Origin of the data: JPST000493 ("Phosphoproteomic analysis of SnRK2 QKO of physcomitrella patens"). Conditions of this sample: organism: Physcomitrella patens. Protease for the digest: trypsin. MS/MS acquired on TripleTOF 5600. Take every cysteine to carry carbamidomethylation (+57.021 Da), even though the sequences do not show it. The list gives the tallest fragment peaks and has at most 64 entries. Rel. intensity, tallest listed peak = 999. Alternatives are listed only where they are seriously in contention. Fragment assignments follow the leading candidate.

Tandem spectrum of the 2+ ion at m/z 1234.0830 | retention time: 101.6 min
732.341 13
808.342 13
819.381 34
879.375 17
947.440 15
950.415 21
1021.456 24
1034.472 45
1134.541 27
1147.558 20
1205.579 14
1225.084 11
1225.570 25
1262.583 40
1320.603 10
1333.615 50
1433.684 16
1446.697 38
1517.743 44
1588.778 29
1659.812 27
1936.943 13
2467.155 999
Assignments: 732.341 (y6), 819.381 (y7 +S), 947.440 (y8 +Q), 1034.472 (y9 +S), 1147.558 (y10 +L), 1262.583 (y11 +D), 1333.615 (y12 +A), 1446.697 (y13 +L), 1517.743 (y14 +A), 1588.778 (y15 +A), 1659.812 (y16 +A), 808.342 (b9), 879.375 (b10 +A), 950.415 (b11 +A), 1021.456 (b12 +A), 1134.541 (b13 +L), 1205.579 (b14 +A), 1320.603 (b15 +D), 1433.684 (b16 +L), 1225.084 (precursor-H2O^2+), 1225.570 (precursor-NH3^2+), 2467.155 (precursor)
What it could be:
  SAETAAGGYAAALADLSQSNNDLEK | 0.99
Molecular formula: C102H163N29O42
Monoisotopic mass: 2466.1510 Da
Matched intensity: 99%
Cleavage: one end was not made by the enzyme
Order not fixed by the main ion series: S1-Y9, N20-K25